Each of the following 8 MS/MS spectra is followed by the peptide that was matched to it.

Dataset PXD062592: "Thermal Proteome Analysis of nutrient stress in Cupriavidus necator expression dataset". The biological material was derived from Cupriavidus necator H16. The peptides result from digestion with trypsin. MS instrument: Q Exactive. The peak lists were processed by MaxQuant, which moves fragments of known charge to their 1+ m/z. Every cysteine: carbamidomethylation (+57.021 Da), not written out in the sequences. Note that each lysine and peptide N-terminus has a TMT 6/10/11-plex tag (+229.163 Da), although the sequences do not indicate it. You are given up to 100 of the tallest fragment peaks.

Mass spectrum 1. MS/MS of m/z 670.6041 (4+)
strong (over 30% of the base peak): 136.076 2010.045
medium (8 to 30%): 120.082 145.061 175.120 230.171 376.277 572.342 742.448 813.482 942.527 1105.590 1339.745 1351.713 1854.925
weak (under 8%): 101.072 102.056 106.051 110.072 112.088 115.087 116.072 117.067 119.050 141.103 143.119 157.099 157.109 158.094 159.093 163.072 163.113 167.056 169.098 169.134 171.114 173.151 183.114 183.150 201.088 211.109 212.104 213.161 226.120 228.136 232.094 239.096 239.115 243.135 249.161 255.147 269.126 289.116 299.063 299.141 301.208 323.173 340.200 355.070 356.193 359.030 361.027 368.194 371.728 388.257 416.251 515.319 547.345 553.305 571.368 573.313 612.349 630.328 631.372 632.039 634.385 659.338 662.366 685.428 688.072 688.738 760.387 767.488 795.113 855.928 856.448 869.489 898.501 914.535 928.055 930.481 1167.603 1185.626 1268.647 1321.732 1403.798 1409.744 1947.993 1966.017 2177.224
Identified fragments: 106.05: y1 +S, 163.07: y2 +G, 416.25: b1 +W, 515.32: b2 +V, 572.34: b3 +G, 685.43: b4 +I, 742.45: b5 +G, 813.48: b6 +A, 942.53: b7 +E, 1105.59: b8 +Y, 1268.65: b9 +Y, 145.06: y2-H2O, 232.09: y3-H2O, 289.12: y4-H2O, 388.26: a1, 914.54: a7, 228.14: int. GIG, 269.13: int. PNG, 356.19: int. VQQ, 368.19: int. PNGV, 101.07: Imm-Q, 102.06: Imm-E, 136.08: Imm-Y, 159.09: Imm-W, 230.17: cleaved tag
Possible identities:
1. WVGIGAEYYLVAPNGVVQQVGSGS - 90%
Calculated monoisotopic mass: 2678.3907 Da | Explained intensity: 38% | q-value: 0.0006 | Neutral mass: 2678.387 Da

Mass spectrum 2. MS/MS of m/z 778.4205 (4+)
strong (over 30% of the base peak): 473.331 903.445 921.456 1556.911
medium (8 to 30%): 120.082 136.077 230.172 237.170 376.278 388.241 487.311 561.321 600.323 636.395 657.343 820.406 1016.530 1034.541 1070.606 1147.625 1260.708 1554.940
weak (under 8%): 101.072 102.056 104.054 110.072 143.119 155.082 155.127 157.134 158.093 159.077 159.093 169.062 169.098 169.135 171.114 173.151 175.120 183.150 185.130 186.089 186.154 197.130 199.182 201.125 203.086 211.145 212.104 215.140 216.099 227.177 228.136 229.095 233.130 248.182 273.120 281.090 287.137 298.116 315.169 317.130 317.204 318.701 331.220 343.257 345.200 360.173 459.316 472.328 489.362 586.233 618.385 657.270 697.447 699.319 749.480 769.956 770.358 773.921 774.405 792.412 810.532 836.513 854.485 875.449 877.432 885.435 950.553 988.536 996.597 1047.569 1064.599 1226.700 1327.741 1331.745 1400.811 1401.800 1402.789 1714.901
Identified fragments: 376.28: y1 +K, 473.33: y2 +P, 237.17: y2++, 636.40: y3 +Y, 318.70: y3++, 749.48: y4 +L, 836.51: y5 +S, 950.55: y6 +N, 1064.60: y7 +N, 317.20: b1 +S, 388.24: b2 +A, 600.32: b4 +PD, 657.34: b5 +G, 820.41: b6 +Y, 921.46: b7 +T, 1034.54: b8 +L, 1147.63: b9 +L, 1260.71: b10 +L, 1331.75: b11 +A, 618.39: y3-H2O, 1047.57: y7-NH3, 774.41: y12-NH3++, 903.45: b7-H2O, 1016.53: b8-H2O, 1714.90: b15-NH3, 792.41: a6, 773.92: parent-H2O++++, 157.13: int. LA-CO, 158.09: int. AN-CO, 159.08: int. TG, 169.10: int. AP, 185.13: int. LA, 186.09: int. AN, 197.13: int. TL-H2O, 199.18: int. LL-CO, 201.13: int. SL, 203.09: int. MA, 215.14: int. TL, 216.10: int. NT, 227.18: int. LL, 228.14: int. IN, 229.10: int. NN, 273.12: int. NTG, 287.14: int. ANT, 315.17: int. NSL, 317.13: int. GQM, 101.07: Imm-Q, 104.05: Imm-M, 136.08: Imm-Y, 230.17: cleaved tag
Possible identities:
1. SAPDGYTLLLANTGQMAINNSLYPK - 99%
Calculated monoisotopic mass: 3109.6524 Da | Explained intensity: 62% | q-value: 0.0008 | Neutral mass: 3109.653 Da

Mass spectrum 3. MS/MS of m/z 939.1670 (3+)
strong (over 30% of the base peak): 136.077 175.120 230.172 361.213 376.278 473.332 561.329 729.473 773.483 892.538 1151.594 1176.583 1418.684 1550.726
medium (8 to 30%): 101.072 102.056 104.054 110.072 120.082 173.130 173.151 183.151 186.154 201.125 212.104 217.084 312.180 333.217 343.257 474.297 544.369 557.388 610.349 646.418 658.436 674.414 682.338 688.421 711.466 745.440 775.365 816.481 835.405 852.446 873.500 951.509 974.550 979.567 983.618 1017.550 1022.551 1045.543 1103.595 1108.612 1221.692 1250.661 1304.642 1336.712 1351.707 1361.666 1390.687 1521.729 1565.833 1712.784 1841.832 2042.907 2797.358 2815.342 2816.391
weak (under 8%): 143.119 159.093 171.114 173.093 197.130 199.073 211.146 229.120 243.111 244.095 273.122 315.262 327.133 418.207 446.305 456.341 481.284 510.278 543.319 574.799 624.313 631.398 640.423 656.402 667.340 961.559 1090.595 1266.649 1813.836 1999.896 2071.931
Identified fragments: 175.12: y1 +R, 312.18: y2 +H, 610.35: y5 +GQI, 852.45: y7 +NQ, 951.51: y8 +V, 1022.55: y9 +A, 1151.59: y10 +E, 1250.66: y11 +V, 1351.71: y12 +T, 343.26: b1 +I, 456.34: b2 +L, 557.39: b3 +T, 658.44: b4 +T, 729.47: b5 +A, 892.54: b6 +Y, 979.57: b7 +S, 1108.61: b8 +E, 1221.69: b9 +L, 1336.71: b10 +D, 1565.83: b12 +QT, 835.41: y7-NH3, 418.21: y7-NH3++, 640.42: b4-H2O, 711.47: b5-H2O, 961.56: b7-H2O, 1090.60: b8-H2O, 315.26: a1, 101.07: Imm-Q, 102.06: Imm-E, 110.07: Imm-H, 136.08: Imm-Y, 230.17: cleaved tag
Possible identities:
1. ILTTAYSELDQTVEAVNQGQIHR - 99%
Calculated monoisotopic mass: 2814.4715 Da | Explained intensity: 37% | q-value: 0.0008 | Neutral mass: 2814.479 Da

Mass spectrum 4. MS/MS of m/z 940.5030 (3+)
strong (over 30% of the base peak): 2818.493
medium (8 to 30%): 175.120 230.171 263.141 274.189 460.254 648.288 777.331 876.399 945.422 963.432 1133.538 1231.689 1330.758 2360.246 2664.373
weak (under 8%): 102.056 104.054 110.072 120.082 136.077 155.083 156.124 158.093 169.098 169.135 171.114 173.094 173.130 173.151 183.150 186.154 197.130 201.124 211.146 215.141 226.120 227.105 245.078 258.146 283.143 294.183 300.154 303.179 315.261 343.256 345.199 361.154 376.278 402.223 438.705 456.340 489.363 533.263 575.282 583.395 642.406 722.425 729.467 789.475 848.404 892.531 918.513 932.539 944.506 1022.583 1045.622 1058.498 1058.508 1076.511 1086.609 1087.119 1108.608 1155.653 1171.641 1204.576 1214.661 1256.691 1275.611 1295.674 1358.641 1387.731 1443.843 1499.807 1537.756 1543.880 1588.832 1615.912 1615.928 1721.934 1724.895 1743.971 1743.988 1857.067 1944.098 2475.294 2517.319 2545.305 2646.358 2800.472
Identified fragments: 175.12: y1 +R, 274.19: y2 +V, 460.25: y4 +GE, 575.28: y5 +D, 932.54: y6 +K, 1045.62: y7 +L, 1231.69: y9 +GE, 1330.76: y10 +V, 1443.84: y11 +L, 722.43: y11++, 1615.93: y13 +AT, 1743.99: y15 +GA, 1857.07: y16 +L, 1944.10: y17 +S, 1086.61: y19++ +EV, 2475.29: y22 +GMD, 345.20: b1 +D, 402.22: b2 +G, 533.26: b3 +M, 648.29: b4 +D, 777.33: b5 +E, 876.40: b6 +V, 963.43: b7 +S, 1076.51: b8 +L, 1133.54: b9 +G, 1204.58: b10 +A, 1275.61: b11 +A, 2360.25: b19, 158.09: y1-NH3, 1214.66: y9-NH3, 945.42: b7-H2O, 1058.50: b8-H2O, 1358.64: b12-H2O, 848.40: a6, 155.08: int. AT-H2O, 171.11: int. LG, 173.09: int. AT, 173.13: int. SL-CO, 197.13: int. TL-H2O, 201.12: int. SL, 215.14: int. TL, 245.08: int. DE, 258.15: int. SLG, 300.15: int. GEL, 102.06: Imm-E, 104.05: Imm-M, 230.17: cleaved tag, 1087.12: y19++ isotope
Possible identities:
1. DGMDEVSLGAATLVGELKDGEVR - 99%
Calculated monoisotopic mass: 2818.4788 Da | Explained intensity: 51% | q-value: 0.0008 | Neutral mass: 2818.487 Da

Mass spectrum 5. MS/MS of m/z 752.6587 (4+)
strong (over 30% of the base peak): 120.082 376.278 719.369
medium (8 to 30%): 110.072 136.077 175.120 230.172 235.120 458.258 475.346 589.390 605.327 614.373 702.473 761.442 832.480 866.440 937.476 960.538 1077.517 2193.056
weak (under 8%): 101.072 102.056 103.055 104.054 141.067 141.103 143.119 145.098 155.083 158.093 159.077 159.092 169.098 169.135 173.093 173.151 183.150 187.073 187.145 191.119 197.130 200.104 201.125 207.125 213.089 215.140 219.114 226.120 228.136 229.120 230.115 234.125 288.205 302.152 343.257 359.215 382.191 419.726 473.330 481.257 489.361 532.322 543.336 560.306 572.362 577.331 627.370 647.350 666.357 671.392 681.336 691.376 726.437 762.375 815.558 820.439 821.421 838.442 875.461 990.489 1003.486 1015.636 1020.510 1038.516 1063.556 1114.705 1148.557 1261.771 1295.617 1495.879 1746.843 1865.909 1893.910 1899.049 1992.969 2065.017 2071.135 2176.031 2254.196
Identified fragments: 376.28: y1 +K, 475.35: y2 +V, 589.39: y3 +N, 702.47: y4 +L, 815.56: y5 +I, 1015.64: y7 +AE, 1114.71: y8 +V, 1261.77: y9 +F, 1495.88: y11 +PH, 1899.05: y16, 2071.14: y18 +TA, 458.26: b3 +GNG, 605.33: b4 +F, 719.37: b5 +N, 866.44: b6 +F, 937.48: b7 +A, 1038.52: b8 +T, 1746.84: b16, 1893.91: b17 +F, 1992.97: b18 +V, 2193.06: b20 +AE, 572.36: y3-NH3, 1020.51: b8-H2O, 1148.56: b10-H2O, 2176.03: b20-NH3, 577.33: a4, 691.38: a5, 838.44: a6, 1865.91: a17, 141.07: int. GT-H2O, 145.10: int. AT-CO, 155.08: int. AT-H2O, 159.08: int. GT, 173.09: int. AT, 191.12: int. FA-CO, 207.13: int. PH-CO, 219.11: int. FA, 228.14: int. LN, 230.12: int. TAG, 235.12: int. PH, 382.19: int. PHF, 481.26: int. PHFV, 681.34: int. PHFVAE, 102.06: Imm-E, 110.07: Imm-H, 120.08: Imm-F, 230.17: cleaved tag
Possible identities:
1. GNGFNFATAGTGSTPHFVAEILNVK - 99%
Calculated monoisotopic mass: 3006.5969 Da | Explained intensity: 63% | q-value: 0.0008 | Neutral mass: 3006.606 Da

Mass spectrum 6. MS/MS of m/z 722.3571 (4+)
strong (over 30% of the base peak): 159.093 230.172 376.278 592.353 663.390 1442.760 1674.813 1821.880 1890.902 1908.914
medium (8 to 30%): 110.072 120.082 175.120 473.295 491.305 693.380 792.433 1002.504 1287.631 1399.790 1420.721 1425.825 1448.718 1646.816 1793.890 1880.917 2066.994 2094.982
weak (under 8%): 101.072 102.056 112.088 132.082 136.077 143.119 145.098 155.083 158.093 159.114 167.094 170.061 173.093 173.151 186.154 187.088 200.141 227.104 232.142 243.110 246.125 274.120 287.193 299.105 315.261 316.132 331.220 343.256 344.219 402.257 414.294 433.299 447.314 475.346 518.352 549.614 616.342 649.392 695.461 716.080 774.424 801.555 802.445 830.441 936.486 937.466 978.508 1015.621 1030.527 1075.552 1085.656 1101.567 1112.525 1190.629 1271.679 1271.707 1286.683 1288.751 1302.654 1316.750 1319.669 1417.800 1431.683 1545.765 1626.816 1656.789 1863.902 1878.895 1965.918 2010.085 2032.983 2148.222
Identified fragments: 376.28: y1 +K, 491.31: y2 +D, 592.35: y3 +T, 663.39: y4 +A, 792.43: y5 +E, 978.51: y6 +W, 331.22: b1 +T, 402.26: b2 +A, 473.30: b3 +A, 693.38: b5 +YG, 830.44: b6 +H, 1190.63: b9 +FGR, 1319.67: b10 +E, 1448.72: b11 +E, 1545.77: b12 +P, 1674.81: b13 +E, 1821.88: b14 +F, 1908.91: b15 +S, 2094.98: b16 +W, 1112.53: b17++ +E, 774.42: y5-H2O, 1302.65: b10-NH3, 1431.68: b11-NH3, 1656.79: b13-H2O, 1890.90: b15-H2O, 802.45: a6, 1420.72: a11, 1646.82: a13, 1793.89: a14, 1880.92: a15, 2066.99: a16, 145.10: int. AT-CO, 155.08: int. AT-H2O, 173.09: int. AT, 227.10: int. EP, 246.13: int. SW-CO, 274.12: int. SW, 316.13: int. WE, 102.06: Imm-E, 110.07: Imm-H, 112.09: Imm-R-NH3, 120.08: Imm-F, 136.08: Imm-Y, 159.09: Imm-W, 230.17: cleaved tag
Possible identities:
1. TAAYGHFGREEPEFSWEATDK - 99%
Calculated monoisotopic mass: 2885.4026 Da | Explained intensity: 69% | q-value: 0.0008 | Neutral mass: 2885.399 Da

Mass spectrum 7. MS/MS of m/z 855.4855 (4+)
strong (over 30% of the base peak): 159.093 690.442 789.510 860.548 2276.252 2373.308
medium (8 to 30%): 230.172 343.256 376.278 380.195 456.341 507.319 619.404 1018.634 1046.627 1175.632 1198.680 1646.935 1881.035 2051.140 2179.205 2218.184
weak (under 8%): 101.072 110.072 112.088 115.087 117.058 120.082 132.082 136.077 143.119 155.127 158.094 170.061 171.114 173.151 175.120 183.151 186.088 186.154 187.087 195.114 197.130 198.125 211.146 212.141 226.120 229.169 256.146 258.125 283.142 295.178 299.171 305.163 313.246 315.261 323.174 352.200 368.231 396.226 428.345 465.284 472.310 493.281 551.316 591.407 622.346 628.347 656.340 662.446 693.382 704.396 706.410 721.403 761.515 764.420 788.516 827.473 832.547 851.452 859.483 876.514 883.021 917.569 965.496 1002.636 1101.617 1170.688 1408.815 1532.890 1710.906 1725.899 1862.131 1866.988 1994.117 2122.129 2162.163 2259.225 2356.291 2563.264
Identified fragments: 376.28: y1 +K, 507.32: y2 +M, 622.35: y3 +D, 693.38: y4 +A, 764.42: y5 +A, 851.45: y6 +S, 965.50: y7 +N, 1175.63: y9 +PI, 1532.89: y10 +K, 1646.94: y11 +N, 859.48: y12++ +A, 1881.04: y13 +Y, 1994.12: y14 +I, 2051.14: y15 +G, 2179.21: y16 +Q, 2276.25: y17 +P, 2373.31: y18 +P, 343.26: b1 +L, 456.34: b2 +L, 619.40: b3 +Y, 690.44: b4 +A, 789.51: b5 +V, 860.55: b6 +A, 1046.63: b7 +W, 2162.16: y16-NH3, 2259.23: y17-NH3, 2356.29: y18-NH3, 315.26: a1, 428.35: a2, 591.41: a3, 662.45: a4, 761.52: a5, 832.55: a6, 1018.63: a7, 143.12: int. AV-CO, 158.09: int. QG-CO, 171.11: int. AV, 183.15: int. PI-CO, 186.09: int. QG, 195.11: int. PP, 198.13: int. PQ-CO, 211.15: int. PI, 226.12: int. PQ, 258.13: int. AW, 283.14: int. PQG, 299.17: int. QGI, 323.17: int. PPQ, 380.20: int. PPQG, 396.23: int. PQGI, 472.31: int. NK, 493.28: int. PPQGI, 656.34: int. PPQGIY, 706.41: int. YANK, 101.07: Imm-Q, 136.08: Imm-Y, 159.09: Imm-W, 230.17: cleaved tag
Possible identities:
1. LLYAVAWPPQGIYANKPINSAADMK - 99%
Calculated monoisotopic mass: 3417.9091 Da | Explained intensity: 87% | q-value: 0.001 | Neutral mass: 3417.913 Da

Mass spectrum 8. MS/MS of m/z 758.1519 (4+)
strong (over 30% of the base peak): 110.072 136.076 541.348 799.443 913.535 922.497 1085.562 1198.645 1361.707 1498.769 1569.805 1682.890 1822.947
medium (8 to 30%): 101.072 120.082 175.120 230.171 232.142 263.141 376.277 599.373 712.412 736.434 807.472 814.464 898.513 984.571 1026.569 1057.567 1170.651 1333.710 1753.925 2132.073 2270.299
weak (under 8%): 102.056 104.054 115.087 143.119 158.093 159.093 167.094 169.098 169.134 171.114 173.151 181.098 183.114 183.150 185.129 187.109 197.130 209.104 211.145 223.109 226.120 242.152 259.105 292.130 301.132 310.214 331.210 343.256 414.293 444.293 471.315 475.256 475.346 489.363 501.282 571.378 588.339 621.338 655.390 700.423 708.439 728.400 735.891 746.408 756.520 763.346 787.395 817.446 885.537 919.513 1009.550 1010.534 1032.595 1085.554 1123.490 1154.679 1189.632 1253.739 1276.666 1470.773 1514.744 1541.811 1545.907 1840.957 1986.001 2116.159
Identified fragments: 175.12: y1 +R, 232.14: y2 +G, 331.21: y3 +V, 444.29: y4 +L, 541.35: y5 +P, 655.39: y6 +N, 712.41: y7 +G, 799.44: y8 +S, 898.51: y9 +V, 1026.57: y10 +Q, 1189.63: y11 +Y, 1276.67: y12 +S, 343.26: b1 +L, 414.29: b2 +A, 471.32: b3 +G, 599.37: b4 +Q, 736.43: b5 +H, 807.47: b6 +A, 922.50: b7 +D, 1085.56: b8 +Y, 1198.65: b9 +L, 1361.71: b10 +Y, 1498.77: b11 +H, 1569.81: b12 +A, 1682.89: b13 +L, 1753.93: b14 +A, 1840.96: b15 +S, 2132.07: b17 +YQ, 158.09: y1-NH3, 1009.55: y10-NH3, 1822.95: b15-H2O, 1986.00: b16-H2O, 571.38: a4, 708.44: a5, 1057.57: a8, 1170.65: a9, 1333.71: a10, 1470.77: a11, 1541.81: a12, 1010.53: parent+++, 169.10: int. VS-H2O, 183.15: int. PL-CO, 185.13: int. AL, 187.11: int. VS, 209.10: int. HA, 211.15: int. PL, 259.11: int. SGN, 292.13: int. YQ, 301.13: int. YH, 310.21: int. PLV, 101.07: Imm-Q, 110.07: Imm-H, 136.08: Imm-Y, 230.17: cleaved tag
Possible identities:
1. LAGQHADYLYHALASYQVSGNPLVGR - 99%
Calculated monoisotopic mass: 3028.5722 Da | Explained intensity: 75% | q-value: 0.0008 | Neutral mass: 3028.578 Da